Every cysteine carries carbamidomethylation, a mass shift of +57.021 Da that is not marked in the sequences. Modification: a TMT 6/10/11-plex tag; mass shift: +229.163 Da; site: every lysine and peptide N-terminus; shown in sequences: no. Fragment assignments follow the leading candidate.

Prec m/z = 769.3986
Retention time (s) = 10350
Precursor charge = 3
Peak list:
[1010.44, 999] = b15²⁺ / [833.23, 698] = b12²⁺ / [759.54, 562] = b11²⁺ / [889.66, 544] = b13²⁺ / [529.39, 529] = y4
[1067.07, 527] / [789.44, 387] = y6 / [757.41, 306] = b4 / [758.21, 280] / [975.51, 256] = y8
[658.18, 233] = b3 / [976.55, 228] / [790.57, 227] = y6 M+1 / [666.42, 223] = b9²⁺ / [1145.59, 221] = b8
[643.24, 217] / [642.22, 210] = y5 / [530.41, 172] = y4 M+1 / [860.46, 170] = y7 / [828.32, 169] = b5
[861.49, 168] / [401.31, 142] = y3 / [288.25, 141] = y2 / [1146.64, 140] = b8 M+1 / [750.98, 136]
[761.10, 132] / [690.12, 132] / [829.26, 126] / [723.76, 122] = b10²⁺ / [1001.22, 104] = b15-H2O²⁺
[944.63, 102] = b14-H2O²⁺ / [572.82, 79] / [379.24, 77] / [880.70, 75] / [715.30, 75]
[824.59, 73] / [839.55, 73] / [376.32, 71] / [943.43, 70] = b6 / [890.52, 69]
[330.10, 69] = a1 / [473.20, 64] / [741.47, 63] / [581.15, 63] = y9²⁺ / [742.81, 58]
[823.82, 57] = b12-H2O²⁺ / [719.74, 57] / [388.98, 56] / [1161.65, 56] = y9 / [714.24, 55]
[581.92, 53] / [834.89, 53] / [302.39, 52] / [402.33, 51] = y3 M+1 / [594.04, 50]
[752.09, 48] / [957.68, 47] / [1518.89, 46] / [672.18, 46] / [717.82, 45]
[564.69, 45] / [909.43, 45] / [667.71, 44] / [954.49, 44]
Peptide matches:
1) QNWVADSDWDAFIQILR (very high)
PTMs: only the fixed ones
Theoretical neutral mass: 2305.1694 Da
Precursor mass error: +2.0 ppm
Bond coverage: 12 of 16
Protein match: protein-tyrosine-phosphatase (PAPYR_3246, A0ABQ8UN49)
Position in protein: 631-647
Taxon: Paratrimastix pyriformis
Measured neutral mass: 2305.174 Da
Order not shown by the fragments: Q1-W3, S7-D8, L16-R17

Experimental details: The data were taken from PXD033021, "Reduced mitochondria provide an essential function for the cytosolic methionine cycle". The biological material was derived from Paratrimastix pyriformis. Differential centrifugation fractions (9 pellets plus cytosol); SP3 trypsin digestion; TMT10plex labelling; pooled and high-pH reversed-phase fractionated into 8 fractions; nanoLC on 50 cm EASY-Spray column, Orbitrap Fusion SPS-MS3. Experimental condition: material: cells; tmt channels: differential centrifugation subcellular fractions (LOPIT). Proteolysis: trypsin. Instrument = Orbitrap Fusion; fragmentation = CID. Fragment m/z values are accurate only to about 0.5.